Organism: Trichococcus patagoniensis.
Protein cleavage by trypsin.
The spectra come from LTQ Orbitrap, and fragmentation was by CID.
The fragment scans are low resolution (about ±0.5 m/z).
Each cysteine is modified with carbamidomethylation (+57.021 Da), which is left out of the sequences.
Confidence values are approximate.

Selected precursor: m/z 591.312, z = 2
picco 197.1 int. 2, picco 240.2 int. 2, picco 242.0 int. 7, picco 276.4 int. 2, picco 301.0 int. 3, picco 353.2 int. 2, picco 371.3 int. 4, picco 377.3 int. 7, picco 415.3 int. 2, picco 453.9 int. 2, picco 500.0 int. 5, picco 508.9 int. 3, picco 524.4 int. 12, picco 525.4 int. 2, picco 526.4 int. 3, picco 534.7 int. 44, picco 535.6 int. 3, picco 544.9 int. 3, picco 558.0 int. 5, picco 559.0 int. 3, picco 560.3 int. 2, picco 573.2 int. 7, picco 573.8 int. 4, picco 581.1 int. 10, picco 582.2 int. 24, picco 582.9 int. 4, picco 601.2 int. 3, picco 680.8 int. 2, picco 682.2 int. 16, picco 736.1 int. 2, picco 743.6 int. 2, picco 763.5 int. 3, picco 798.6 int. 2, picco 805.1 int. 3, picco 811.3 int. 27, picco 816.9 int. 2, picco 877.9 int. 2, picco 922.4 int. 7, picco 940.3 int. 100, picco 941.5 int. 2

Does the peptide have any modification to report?
No, none.

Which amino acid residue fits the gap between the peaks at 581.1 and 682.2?
Here the gap is 101.1, a match for threonine (T) with its residue mass of 101.0.

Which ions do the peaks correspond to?
b2 at 242.0, b3-H2O at 353.2, b3 at 371.3, y3 at 377.3, b4 at 500.0, y4 at 524.4, y4 iso1 at 525.4, y9++ at 534.7, y5 at 581.1, p-H2O++ at 582.2, b5 at 601.2, y6 at 682.2, y7 at 811.3, y8-H2O at 922.4, y8 at 940.3, y8 iso1 at 941.5

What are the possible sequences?
IKEETGFTTR (very strong, 99%)

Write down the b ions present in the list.
b2, b3, b4 and b5.